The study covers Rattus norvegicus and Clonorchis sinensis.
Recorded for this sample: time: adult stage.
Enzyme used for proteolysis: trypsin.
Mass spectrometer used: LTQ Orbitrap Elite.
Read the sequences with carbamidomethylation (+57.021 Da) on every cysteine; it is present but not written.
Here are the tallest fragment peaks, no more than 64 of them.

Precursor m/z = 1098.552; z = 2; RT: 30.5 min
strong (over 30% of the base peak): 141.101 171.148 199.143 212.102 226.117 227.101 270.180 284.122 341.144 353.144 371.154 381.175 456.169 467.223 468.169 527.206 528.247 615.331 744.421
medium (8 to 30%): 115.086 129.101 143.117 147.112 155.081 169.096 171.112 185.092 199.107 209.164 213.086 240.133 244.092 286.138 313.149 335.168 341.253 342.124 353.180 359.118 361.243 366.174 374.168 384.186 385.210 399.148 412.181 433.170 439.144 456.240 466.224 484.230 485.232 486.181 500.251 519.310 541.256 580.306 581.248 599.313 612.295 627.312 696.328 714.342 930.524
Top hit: APNEDLPGPEFVSVPQSATIK, probable
Mods: none
Formula: C98H154N24O33
Intensity explained: 16%
Precursor neutral mass: 2195.089 Da
Identified fragments:
129.101 → y1-H2O
141.101 → a2
147.112 → y1
169.096 → b2
361.243 → y3
384.186 → a4
412.181 → b4
519.310 → y5
527.206 → b5
744.421 → y7
930.524 → y9